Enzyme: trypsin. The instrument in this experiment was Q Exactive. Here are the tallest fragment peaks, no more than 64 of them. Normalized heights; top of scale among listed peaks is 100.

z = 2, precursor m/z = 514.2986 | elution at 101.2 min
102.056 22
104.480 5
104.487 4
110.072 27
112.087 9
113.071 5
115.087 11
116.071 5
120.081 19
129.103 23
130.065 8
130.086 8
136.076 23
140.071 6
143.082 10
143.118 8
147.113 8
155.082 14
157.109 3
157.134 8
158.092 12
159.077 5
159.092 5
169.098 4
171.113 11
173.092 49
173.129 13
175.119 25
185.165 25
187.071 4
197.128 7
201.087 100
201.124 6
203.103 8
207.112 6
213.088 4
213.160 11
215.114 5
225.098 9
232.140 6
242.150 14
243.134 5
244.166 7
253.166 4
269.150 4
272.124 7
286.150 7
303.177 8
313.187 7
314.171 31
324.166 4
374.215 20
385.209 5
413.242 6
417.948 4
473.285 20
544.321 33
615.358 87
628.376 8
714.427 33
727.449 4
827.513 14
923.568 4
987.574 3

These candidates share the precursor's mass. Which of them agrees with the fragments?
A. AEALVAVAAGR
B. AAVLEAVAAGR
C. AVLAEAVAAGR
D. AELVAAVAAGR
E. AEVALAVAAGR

D: AELVAAVAAGR. b and y ions that find a matching peak: 10 for A, 8 for B, 7 for C, 12 for D and 8 for E.

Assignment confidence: confident, 99%
Peaks accounted for: E immonium = 102.056 | R-NH3 immonium = 112.087 | internal AA-CO = 115.087 | internal AA = 143.082 | internal VA-CO = 143.118 | y1-H2O = 157.109 | y1-NH3 = 158.092 | internal VA = 171.113 | a2 = 173.092 | y1 = 175.119 | internal LV-CO = 185.165 | b2 = 201.087 | internal LV = 213.160 | y2-NH3 = 215.114 | y2 = 232.140 | internal VAA = 242.150 | internal EL = 243.134 | y3-NH3 = 286.150 | y3 = 303.177 | internal AAVA = 313.187 | b3 = 314.171 | y4 = 374.215 | b4 = 413.242 | y5 = 473.285 | y6 = 544.321 | y7 = 615.358 | y8 = 714.427 | y9 = 827.513